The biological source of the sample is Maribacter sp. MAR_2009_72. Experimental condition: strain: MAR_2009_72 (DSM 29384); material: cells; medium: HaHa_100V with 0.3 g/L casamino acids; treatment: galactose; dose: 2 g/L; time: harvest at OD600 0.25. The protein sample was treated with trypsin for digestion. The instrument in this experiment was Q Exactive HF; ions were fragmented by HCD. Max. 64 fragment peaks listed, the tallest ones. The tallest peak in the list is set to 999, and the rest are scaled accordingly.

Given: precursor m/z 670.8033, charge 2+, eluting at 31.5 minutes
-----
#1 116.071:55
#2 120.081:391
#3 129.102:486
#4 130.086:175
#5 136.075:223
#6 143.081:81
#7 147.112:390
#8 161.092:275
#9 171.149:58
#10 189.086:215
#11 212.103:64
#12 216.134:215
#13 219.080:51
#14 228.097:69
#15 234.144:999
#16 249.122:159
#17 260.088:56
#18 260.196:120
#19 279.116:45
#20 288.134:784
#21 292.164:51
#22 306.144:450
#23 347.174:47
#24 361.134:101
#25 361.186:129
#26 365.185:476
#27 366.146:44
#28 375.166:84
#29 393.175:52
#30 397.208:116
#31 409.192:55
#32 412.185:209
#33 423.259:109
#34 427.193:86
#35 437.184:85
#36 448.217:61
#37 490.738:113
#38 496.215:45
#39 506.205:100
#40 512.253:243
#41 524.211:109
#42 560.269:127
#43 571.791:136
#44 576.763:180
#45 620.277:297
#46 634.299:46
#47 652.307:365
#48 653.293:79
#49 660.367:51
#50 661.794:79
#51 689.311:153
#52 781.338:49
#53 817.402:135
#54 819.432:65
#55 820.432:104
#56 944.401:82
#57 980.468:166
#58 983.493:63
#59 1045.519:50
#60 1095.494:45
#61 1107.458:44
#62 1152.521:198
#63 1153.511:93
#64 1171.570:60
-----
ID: TSGDYKEYYSK
Match confidence: 99%
Theoretical neutral mass: 1339.5932 Da | Mass error: -0.9 ppm | Matched intensity: 49% | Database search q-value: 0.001 | Measured neutral mass: 1339.592 Da | Order taken from the database: none
Fragment annotation:
-----
#1 116.071:55 [n/a]
#2 120.081:391 [n/a]
#3 129.102:486 [y1-18]
#4 130.086:175 [y1-17]
#5 136.075:223 [Y immonium]
#6 143.081:81 [n/a]
#7 147.112:390 [y1]
#8 161.092:275 [a2]
#9 171.149:58 [n/a]
#10 189.086:215 [b2]
#11 212.103:64 [n/a]
#12 216.134:215 [y2-18]
#13 219.080:51 [n/a]
#14 228.097:69 [b3-18]
#15 234.144:999 [y2]
#16 249.122:159 [n/a]
#17 260.088:56 [internal SGD]
#18 260.196:120 [n/a]
#19 279.116:45 [n/a]
#20 288.134:784 [n/a]
#21 292.164:51 [internal YK]
#22 306.144:450 [n/a]
#23 347.174:47 [n/a]
#24 361.134:101 [b4]
#25 361.186:129 [n/a]
#26 365.185:476 [n/a]
#27 366.146:44 [n/a]
#28 375.166:84 [n/a]
#29 393.175:52 [n/a]
#30 397.208:116 [y3]
#31 409.192:55 [n/a]
#32 412.185:209 [n/a]
#33 423.259:109 [n/a]
#34 427.193:86 [n/a]
#35 437.184:85 [n/a]
#36 448.217:61 [n/a]
#37 490.738:113 [y7(2+)]
#38 496.215:45 [n/a]
#39 506.205:100 [n/a]
#40 512.253:243 [n/a]
#41 524.211:109 [n/a]
#42 560.269:127 [y4]
#43 571.791:136 [n/a]
#44 576.763:180 [y9(2+)]
#45 620.277:297 [y10(2+)]
#46 634.299:46 [n/a]
#47 652.307:365 [n/a]
#48 653.293:79 [n/a]
#49 660.367:51 [n/a]
#50 661.794:79 [prec-18(2+)]
#51 689.311:153 [y5]
#52 781.338:49 [b7]
#53 817.402:135 [y6]
#54 819.432:65 [n/a]
#55 820.432:104 [n/a]
#56 944.401:82 [b8]
#57 980.468:166 [y7]
#58 983.493:63 [n/a]
#59 1045.519:50 [n/a]
#60 1095.494:45 [y8]
#61 1107.458:44 [b9]
#62 1152.521:198 [y9]
#63 1153.511:93 [n/a]
#64 1171.570:60 [n/a]
-----